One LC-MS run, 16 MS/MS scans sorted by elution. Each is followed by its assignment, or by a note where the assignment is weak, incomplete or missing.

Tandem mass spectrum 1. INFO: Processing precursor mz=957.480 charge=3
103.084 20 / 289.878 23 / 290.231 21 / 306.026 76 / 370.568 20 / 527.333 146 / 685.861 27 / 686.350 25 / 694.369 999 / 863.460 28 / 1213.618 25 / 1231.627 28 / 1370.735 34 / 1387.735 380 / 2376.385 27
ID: no reliable match

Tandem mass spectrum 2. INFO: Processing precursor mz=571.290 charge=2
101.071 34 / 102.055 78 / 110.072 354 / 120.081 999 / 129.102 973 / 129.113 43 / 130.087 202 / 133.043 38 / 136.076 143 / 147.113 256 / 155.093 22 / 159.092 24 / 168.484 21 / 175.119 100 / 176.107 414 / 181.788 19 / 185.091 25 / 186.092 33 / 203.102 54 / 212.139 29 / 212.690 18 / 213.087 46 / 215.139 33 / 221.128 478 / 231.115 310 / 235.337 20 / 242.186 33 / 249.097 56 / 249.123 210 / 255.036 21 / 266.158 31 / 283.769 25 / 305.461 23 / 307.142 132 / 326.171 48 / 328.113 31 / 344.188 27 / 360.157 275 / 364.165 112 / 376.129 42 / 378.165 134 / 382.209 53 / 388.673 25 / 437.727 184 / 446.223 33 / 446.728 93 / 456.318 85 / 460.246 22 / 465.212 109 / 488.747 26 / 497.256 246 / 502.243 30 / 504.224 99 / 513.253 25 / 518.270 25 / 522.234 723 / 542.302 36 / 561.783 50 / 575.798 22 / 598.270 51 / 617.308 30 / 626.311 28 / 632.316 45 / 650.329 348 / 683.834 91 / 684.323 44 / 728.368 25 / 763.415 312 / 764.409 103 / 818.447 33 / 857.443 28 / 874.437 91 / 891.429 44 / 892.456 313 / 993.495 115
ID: FTELKGTGC(cam)K with an M+1 precursor (99%)
Source protein: Selenide, water dikinase 1 (SEPHS1, P49903); Order taken from the database: none
Peak annotations: 102.055 [imm(E)]; 120.081 [imm(F)]; 129.102 [y1-H2O]; 130.087 [y1-NH3]; 133.043 [imm(C(cam))]; 147.113 [y1]; 221.128 [a2]; 231.115 [b2-H2O]; 242.186 [int. LK]; 249.123 [b2]; 307.142 [y2]; 360.157 [b3-H2O]; 364.165 [y3]; 376.129 [int. GTGC(cam)]; 378.165 [b3]; 382.209 [y7++]; 437.727 [y8-H2O++]; 446.728 [y8++]; 465.212 [y4]; 488.747 [y9-NH3++]; 497.256 [y9++]; 504.224 [y5-H2O]; 522.234 [y5]; 561.783 [parent-H2O++]; 632.316 [y6-H2O]; 650.329 [y6]; 763.415 [y7]; 874.437 [y8-H2O]; 892.456 [y8]; 993.495 [y9]

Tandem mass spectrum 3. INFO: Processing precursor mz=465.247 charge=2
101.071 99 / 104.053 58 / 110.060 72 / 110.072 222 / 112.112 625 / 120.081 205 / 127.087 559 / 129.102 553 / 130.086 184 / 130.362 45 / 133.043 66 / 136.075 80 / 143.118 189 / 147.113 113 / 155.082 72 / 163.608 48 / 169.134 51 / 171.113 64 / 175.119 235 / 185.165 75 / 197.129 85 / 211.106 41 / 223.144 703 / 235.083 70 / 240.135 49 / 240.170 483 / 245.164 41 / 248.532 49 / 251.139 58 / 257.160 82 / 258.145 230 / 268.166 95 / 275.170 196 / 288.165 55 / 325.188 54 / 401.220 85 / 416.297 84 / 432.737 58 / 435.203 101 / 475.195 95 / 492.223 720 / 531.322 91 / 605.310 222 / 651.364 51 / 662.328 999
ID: (+26)-QLGLGC(cam)QK (90%)
Source protein: Aminoacylase-1 (ACY1, Q03154); Order taken from the database: none
Peak annotations: 101.071 [imm(Q)]; 127.087 [a1]; 129.102 [y1-H2O]; 130.086 [y1-NH3]; 133.043 [imm(C(cam))]; 143.118 [int. LG-CO]; 147.113 [y1]; 155.082 [b1]; 171.113 [int. LG]; 240.170 [a2]; 251.139 [b2-NH3]; 257.160 [y2-H2O]; 258.145 [y2-NH3]; 268.166 [b2]; 275.170 [y2]; 325.188 [b3]; 435.203 [y3]; 475.195 [y4-NH3]; 492.223 [y4]; 605.310 [y5]; 662.328 [y6]

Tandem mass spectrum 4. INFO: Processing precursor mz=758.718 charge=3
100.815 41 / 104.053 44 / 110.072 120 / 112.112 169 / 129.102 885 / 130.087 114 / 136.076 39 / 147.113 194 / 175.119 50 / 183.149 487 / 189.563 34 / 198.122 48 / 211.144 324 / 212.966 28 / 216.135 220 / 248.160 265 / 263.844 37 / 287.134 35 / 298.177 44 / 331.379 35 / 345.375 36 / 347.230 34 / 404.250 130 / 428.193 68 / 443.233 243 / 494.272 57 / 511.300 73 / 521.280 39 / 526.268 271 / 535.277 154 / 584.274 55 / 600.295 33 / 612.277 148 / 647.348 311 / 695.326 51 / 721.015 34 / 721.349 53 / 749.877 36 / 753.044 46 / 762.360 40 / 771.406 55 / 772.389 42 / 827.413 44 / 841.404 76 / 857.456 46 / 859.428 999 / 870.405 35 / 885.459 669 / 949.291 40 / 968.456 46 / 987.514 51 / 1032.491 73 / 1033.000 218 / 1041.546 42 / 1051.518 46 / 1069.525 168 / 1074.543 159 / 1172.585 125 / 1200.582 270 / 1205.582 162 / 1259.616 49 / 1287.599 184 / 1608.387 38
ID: (+26)-IASGRPYNPSMSKPDGWGVTK (85%)
Source protein: Betaine--homocysteine S-methyltransferase 1 (BHMT, Q93088); Order taken from the database: I1-A2, G4-R5, P6-Y7, P9-S10, P14-D15, G16-W17
Peak annotations: 104.053 [imm(M)]; 112.112 [a1]; 129.102 [y1-H2O]; 130.087 [y1-NH3]; 136.076 [imm(Y)]; 147.113 [y1]; 183.149 [a2]; 198.122 [int. SK-H2O]; 211.144 [b2]; 216.135 [int. SK]; 248.160 [y2]; 298.177 [b3]; 347.230 [y3]; 404.250 [y4]; 443.233 [b8++]; 494.272 [y9++]; 511.300 [b5]; 526.268 [b10-H2O++]; 535.277 [b10++]; 612.277 [int. PDGWGV]; 647.348 [y6]; 753.044 [parent-NH3+++]; 771.406 [b7]; 841.404 [y8-H2O]; 859.428 [y8]; 885.459 [b8]; 987.514 [y9]; 1032.491 [y19++]; 1041.546 [a10]; 1051.518 [b10-H2O]; 1069.525 [b10]; 1074.543 [y10]; 1172.585 [a11]; 1200.582 [b11]; 1205.582 [y11]; 1259.616 [a12]; 1287.599 [b12]

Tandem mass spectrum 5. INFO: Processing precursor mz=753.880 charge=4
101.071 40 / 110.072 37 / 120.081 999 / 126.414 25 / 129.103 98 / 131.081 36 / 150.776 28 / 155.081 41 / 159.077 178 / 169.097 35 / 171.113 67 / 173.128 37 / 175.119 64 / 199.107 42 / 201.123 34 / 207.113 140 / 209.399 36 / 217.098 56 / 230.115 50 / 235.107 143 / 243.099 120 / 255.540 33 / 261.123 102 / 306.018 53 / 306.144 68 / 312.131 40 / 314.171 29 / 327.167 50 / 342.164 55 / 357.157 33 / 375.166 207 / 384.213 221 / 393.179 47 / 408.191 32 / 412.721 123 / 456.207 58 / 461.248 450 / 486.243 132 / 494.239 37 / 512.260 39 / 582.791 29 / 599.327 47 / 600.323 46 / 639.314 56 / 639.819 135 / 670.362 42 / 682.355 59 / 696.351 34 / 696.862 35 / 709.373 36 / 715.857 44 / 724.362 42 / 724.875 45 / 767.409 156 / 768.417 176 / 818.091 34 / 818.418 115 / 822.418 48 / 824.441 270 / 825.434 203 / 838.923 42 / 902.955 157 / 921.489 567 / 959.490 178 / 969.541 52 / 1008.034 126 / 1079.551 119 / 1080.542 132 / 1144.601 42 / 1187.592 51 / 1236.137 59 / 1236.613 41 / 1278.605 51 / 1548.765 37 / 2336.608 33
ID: no peptide assigned

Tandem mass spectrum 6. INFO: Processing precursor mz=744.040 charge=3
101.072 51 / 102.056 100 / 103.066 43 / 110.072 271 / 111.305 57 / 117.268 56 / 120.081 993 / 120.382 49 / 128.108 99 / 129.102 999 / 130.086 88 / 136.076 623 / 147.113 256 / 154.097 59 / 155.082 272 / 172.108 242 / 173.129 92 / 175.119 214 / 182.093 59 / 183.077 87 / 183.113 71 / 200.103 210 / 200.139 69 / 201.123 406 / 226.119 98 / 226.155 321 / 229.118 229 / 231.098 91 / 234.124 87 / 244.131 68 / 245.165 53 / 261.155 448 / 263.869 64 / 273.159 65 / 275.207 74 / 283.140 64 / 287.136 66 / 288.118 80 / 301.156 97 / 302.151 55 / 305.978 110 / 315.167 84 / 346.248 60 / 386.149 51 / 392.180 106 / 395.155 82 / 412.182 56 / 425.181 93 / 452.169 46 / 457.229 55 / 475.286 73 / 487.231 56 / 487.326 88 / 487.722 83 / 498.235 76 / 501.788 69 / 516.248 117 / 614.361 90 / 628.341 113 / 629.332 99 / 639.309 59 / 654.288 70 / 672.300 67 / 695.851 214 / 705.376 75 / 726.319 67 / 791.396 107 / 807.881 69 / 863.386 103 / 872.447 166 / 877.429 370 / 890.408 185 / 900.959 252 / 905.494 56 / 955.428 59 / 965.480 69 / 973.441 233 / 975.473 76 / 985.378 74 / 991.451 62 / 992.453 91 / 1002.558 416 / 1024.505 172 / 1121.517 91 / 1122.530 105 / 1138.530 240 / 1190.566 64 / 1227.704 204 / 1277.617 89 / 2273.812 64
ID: QATEGPC(pam)NMPKPGVFDLINK (70%)
Peak annotations: 101.072 [a1]; 102.056 [imm(E)]; 120.081 [imm(F)]; 129.102 [y1-H2O]; 130.086 [y1-NH3]; 147.113 [y1]; 172.108 [a2]; 182.093 [b2-H2O]; 183.077 [b2-NH3]; 200.103 [b2]; 244.131 [y2-NH3]; 261.155 [y2]; 273.159 [a3]; 283.140 [b3-H2O]; 288.118 [int. TEG]; 301.156 [b3]; 386.149 [int. PC(pam)N]; 412.182 [b4-H2O]; 487.326 [y4]; 501.788 [y9++]; 516.248 [int. PGVFD]; 614.361 [y11++]; 629.332 [int. PGVFDL]; 654.288 [b12-H2O++]; 863.386 [b16-H2O++]; 872.447 [y15++]; 900.959 [y16++]; 905.494 [y8]; 965.480 [y17++]; 985.378 [b9-H2O]; 1002.558 [y9]; 1227.704 [y11]

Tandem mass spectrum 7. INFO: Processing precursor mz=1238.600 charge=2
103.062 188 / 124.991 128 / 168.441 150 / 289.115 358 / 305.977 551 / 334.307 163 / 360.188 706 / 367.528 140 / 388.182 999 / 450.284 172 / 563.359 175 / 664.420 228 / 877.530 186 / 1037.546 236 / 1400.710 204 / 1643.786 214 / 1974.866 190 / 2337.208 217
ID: SSNVLSEDQDSYLC(cam)NVTLFRK with an M+1 precursor (90%)
Source protein: V-type proton ATPase subunit C 1 (ATP6V1C1, P21283); Order taken from the database: S1-N3, L5-D10, S11-L13, N15-V16, F19-K21
Peak annotations: 289.115 [b3]; 360.188 [a4]; 388.182 [b4]; 450.284 [y3]; 563.359 [y4]; 664.420 [y5]; 877.530 [y7]; 1037.546 [y8]; 1400.710 [y11]

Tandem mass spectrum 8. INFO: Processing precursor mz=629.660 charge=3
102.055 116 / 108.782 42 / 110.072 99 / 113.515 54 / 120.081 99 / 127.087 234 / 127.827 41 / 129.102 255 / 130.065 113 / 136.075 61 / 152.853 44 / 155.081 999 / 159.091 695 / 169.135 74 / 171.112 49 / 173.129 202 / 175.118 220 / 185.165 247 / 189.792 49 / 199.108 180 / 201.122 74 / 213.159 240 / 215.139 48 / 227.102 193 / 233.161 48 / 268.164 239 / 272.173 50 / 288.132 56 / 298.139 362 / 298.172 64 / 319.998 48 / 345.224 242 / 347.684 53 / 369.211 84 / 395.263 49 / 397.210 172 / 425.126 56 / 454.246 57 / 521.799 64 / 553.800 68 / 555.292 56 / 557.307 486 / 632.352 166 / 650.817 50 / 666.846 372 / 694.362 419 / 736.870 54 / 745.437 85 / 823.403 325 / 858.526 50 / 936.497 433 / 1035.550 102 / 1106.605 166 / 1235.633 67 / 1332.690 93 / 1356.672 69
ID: (+26)-AGLWTPEAVIEHPDAVR (85%)
Source protein: S-methylmethionine--homocysteine S-methyltransferase BHMT2 (BHMT2, Q9H2M3); Order taken from the database: A1-G2, P13-D14, A15-V16
Peak annotations: 102.055 [imm(E)]; 110.072 [imm(H)]; 127.087 [a2]; 155.081 [b2]; 159.091 [imm(W)]; 171.112 [int. GL]; 175.118 [y1]; 185.165 [int. VI-CO]; 199.108 [int. TP]; 213.159 [int. VI]; 227.102 [int. PE]; 268.164 [b3]; 288.132 [int. WT]; 298.139 [int. PEA]; 345.224 [y3]; 347.684 [y6++]; 397.210 [int. PEAV]; 454.246 [b4]; 553.800 [y10++]; 555.292 [b5]; 557.307 [y5]; 666.846 [y12++]; 694.362 [y6]; 823.403 [y7]; 936.497 [y8]; 1035.550 [y9]; 1106.605 [y10]; 1235.633 [y11]; 1332.690 [y12]

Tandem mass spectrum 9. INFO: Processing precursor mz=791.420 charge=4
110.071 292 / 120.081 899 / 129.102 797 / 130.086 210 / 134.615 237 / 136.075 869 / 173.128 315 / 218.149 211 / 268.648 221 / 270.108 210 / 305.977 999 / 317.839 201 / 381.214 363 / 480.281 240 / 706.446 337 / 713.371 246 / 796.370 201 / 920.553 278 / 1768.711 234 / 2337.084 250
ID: KGNHYILNGNKFWITN(deam)GPDADVLIVYAK with an M+1 precursor (25%); KGNHYILN(deam)GNKFWITNGPDADVLIVYAK with an M+1 precursor (20%); KGNHYILNGNKFWITNGPDADVLIVYAK with an M+2 precursor (15%)
Either deamidation, or the instrument picked a heavier isotope.
Peak annotations for the first candidate: 110.071 [imm(H)]; 120.081 [imm(F)]; 129.102 [y1-H2O]; 130.086 [y1-NH3]; 136.075 [imm(Y)]; 218.149 [y2]; 270.108 [int. N(deam)GP]; 381.214 [y3]; 480.281 [y4]; 706.446 [y6]; 713.371 [b6]; 920.553 [y8]

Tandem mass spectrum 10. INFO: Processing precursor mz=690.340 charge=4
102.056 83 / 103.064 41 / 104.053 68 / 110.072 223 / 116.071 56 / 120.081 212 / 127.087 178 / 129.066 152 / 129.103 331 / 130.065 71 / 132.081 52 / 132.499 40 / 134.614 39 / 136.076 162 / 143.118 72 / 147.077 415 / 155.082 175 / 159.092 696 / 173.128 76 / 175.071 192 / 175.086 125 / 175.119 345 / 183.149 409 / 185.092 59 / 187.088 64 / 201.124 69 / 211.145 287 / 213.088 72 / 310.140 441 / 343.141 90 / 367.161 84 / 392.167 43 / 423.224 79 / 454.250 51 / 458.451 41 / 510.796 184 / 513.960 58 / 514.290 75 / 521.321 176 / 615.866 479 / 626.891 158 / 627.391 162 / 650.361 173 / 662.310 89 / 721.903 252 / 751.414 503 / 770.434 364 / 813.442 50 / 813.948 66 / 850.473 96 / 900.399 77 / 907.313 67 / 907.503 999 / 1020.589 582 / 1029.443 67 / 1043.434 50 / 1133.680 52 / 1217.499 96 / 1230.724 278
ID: no reliable match

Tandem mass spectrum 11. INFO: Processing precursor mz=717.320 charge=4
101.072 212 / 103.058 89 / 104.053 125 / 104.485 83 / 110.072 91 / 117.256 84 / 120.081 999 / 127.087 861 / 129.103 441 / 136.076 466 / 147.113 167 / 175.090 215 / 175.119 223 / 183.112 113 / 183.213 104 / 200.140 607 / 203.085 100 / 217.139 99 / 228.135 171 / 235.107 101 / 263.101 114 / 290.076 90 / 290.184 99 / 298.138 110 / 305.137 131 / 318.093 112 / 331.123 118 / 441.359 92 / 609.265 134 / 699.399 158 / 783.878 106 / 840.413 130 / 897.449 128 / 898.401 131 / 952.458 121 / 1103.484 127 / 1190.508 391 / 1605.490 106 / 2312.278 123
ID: AMFDSDFKQAEEYLSFAFEHC(cam)HR with an M+1 precursor (90%)
Source protein: PCI domain-containing protein 2 (PCID2, Q5JVF3); Order taken from the database: A1-M2, F3-Q9, A10-L14, F16-E19, H20-H22
Peak annotations: 101.072 [imm(Q)]; 104.053 [imm(M)]; 110.072 [imm(H)]; 120.081 [imm(F)]; 136.076 [imm(Y)]; 175.090 [a2]; 175.119 [y1]; 203.085 [b2]; 305.137 [y4++]; 318.093 [int. DSD]; 609.265 [y4]; 898.401 [y14++]; 1103.484 [y8]; 1190.508 [y9]

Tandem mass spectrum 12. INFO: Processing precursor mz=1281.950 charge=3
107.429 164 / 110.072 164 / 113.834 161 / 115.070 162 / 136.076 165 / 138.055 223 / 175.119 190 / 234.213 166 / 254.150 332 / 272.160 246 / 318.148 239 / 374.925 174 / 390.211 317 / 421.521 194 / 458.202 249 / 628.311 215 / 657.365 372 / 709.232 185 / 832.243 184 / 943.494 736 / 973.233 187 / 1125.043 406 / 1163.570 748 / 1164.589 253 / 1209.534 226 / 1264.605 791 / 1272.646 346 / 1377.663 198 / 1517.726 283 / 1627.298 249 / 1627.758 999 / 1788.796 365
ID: LSAM(ox)GLGYEDIDEIAPHIIYC(cam)SITGYGQTGPISQR with an M+2 precursor (55%)
Peak annotations: 110.072 [imm(H)]; 136.076 [imm(Y)]; 175.119 [y1]; 254.150 [b3-H2O]; 272.160 [b3]; 318.148 [int. M(ox)GL]; 390.211 [y3]; 458.202 [b5-H2O]; 628.311 [b7-H2O]; 657.365 [y6]; 943.494 [y9]; 1163.570 [y11]; 1264.605 [y12]; 1272.646 [y23-NH3++]; 1627.298 [y29++]

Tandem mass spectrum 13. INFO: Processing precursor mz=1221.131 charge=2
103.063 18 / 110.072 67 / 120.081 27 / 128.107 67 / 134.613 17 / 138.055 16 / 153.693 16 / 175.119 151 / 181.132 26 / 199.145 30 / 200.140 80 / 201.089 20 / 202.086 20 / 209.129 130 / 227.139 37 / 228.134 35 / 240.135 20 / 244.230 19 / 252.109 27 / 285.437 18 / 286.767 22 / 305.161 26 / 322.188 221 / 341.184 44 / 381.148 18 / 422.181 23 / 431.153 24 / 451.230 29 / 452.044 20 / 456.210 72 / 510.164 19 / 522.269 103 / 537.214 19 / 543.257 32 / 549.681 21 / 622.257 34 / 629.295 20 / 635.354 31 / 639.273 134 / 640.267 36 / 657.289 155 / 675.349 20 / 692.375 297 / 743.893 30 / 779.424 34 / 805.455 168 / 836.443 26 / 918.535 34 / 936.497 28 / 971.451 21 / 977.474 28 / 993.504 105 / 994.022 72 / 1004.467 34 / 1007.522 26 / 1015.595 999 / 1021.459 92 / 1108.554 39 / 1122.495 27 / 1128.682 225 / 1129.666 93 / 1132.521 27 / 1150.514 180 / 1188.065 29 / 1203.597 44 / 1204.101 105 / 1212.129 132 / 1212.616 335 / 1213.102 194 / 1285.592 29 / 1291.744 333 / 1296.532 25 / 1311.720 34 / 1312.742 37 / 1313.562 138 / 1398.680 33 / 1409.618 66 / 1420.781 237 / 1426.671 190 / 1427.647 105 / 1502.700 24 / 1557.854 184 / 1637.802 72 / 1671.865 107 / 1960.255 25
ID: (ac)-IANDNSLNHEYLPILGLAEFR (90%)
Source protein: Aspartate aminotransferase, cytoplasmic (GOT1, P17174); Order taken from the database: I1-A2
Peak annotations: 110.072 [imm(H)]; 120.081 [imm(F)]; 128.107 [a1]; 175.119 [y1]; 199.145 [a2]; 200.140 [int. LN-CO]; 201.089 [int. AE]; 209.129 [b2-H2O]; 227.139 [b2]; 228.134 [int. LN]; 252.109 [int. NH]; 305.161 [y2-NH3]; 322.188 [y2]; 341.184 [b3]; 431.153 [int. NDNS]; 451.230 [y3]; 456.210 [b4]; 522.269 [y4]; 543.257 [int. HEYL]; 635.354 [y5]; 639.273 [b6-H2O]; 640.267 [b6-NH3]; 657.289 [b6]; 675.349 [y6-NH3]; 692.375 [y6]; 779.424 [y13++]; 805.455 [y7]; 836.443 [y14++]; 918.535 [y8]; 936.497 [y16++]; 1015.595 [y9]; 1021.459 [b9]; 1128.682 [y10]; 1132.521 [b10-H2O]; 1150.514 [b10]; 1212.129 [parent-H2O++]; 1212.616 [parent-NH3++]; 1291.744 [y11]; 1296.532 [b11-NH3]; 1313.562 [b11]; 1409.618 [b12-NH3]; 1420.781 [y12]; 1426.671 [b12]; 1557.854 [y13]; 1671.865 [y14]

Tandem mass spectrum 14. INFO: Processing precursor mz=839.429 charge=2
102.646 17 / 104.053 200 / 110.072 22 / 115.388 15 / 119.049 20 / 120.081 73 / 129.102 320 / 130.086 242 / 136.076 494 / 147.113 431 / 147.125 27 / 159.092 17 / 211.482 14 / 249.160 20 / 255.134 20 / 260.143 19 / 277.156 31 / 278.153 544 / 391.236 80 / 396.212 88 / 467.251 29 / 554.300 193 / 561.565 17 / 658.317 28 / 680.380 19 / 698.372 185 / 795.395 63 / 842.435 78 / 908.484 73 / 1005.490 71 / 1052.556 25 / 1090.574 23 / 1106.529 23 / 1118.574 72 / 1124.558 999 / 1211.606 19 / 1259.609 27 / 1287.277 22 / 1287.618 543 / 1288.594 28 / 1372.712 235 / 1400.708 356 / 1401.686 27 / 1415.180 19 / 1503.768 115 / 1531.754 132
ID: (+26)-C(cam)FVSYVRSVYLMK (35%)
Peak annotations: 104.053 [imm(M)]; 120.081 [imm(F)]; 129.102 [y1-H2O]; 130.086 [y1-NH3]; 136.076 [imm(Y)]; 147.113 [y1]; 249.160 [int. YL-CO]; 260.143 [y2-H2O]; 277.156 [int. YL]; 278.153 [y2]; 391.236 [y3]; 554.300 [y4]; 1124.558 [b9]; 1287.618 [b10]; 1372.712 [a11]; 1400.708 [b11]; 1531.754 [b12]

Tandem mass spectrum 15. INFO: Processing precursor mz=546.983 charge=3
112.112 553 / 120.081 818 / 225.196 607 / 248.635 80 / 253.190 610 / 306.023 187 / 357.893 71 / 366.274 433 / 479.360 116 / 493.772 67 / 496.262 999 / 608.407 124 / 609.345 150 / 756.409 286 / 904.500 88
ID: (+26)-ILLLEQFFLPHSR (90%)
Source protein: Peroxisomal sarcosine oxidase (PIPOX, Q9P0Z9); Order taken from the database: I1-L2, Q6-F7, P10-R13
Peak annotations: 112.112 [a1]; 120.081 [imm(F)]; 225.196 [a2]; 248.635 [y4++]; 253.190 [b2]; 366.274 [b3]; 479.360 [b4]; 496.262 [y4]; 608.407 [b5]; 609.345 [y5]; 756.409 [y6]

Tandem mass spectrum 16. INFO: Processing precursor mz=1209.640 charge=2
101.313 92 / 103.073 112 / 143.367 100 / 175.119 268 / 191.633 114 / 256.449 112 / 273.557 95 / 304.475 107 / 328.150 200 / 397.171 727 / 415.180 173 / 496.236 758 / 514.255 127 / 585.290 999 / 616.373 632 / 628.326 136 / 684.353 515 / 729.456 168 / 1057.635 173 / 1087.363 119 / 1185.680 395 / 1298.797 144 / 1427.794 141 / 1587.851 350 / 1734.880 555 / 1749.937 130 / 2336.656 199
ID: (ac)-VDASVAVFC(cam)EIQNTLINTLIR (90%)
Source protein: Short/branched chain specific acyl-CoA dehydrogenase, mitochondrial (ACADSB, P45954); Order taken from the database: V1-A3, N13-L15, N17-I20
Peak annotations: 175.119 [y1]; 328.150 [b3]; 397.171 [b4-H2O]; 415.180 [b4]; 496.236 [b5-H2O]; 514.255 [b5]; 585.290 [b6]; 616.373 [y5]; 684.353 [b7]; 729.456 [y6]; 1057.635 [y9]; 1185.680 [y10]; 1298.797 [y11]; 1427.794 [y12]; 1587.851 [y13]

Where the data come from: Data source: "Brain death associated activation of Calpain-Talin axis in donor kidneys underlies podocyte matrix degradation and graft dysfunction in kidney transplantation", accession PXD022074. Material from Homo sapiens was analysed. Conditions of this sample: run type: fraction series; material: kidney cortex biopsy, pooled; fraction: gel slice 15. Peptides were generated by digestion with trypsin. The experiment used Q Exactive HF as its mass spectrometer.